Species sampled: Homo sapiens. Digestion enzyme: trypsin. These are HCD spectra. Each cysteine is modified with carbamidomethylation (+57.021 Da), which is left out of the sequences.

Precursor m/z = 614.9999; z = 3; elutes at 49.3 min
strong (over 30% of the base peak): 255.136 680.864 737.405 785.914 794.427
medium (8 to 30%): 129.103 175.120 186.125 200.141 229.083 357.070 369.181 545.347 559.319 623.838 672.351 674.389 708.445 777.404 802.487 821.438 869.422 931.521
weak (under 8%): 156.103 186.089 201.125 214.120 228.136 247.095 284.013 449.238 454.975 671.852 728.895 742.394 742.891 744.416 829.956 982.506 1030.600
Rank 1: ALANLNESVEKEELKR - 0.90
PTMs: none; Elemental formula: C78H135N23O28; Calculated mass: 1841.9847 Da; Matched intensity: 65%; Measured neutral mass: 1841.978 Da; Order not shown by the fragments: A1-L2, E13-K15
Peak annotations: 175.120 (y(1)); 186.089 (AN internal); 200.141 (y(3)-NH3 2+); 228.136 (NL internal); 545.347 (y(4)); 559.319 (y(9) 2+); 623.838 (y(10) 2+); 671.852 (y(11)-H2O 2+); 672.351 (y(11)-NH3 2+); 674.389 (y(5)); 680.864 (y(11) 2+); 728.895 (y(12)-NH3 2+); 737.405 (y(12) 2+); 785.914 (y(13)-NH3 2+); 794.427 (y(13) 2+); 802.487 (y(6)); 821.438 (y(14)-NH3 2+); 829.956 (y(14) 2+); 931.521 (y(7)); 1030.600 (y(8))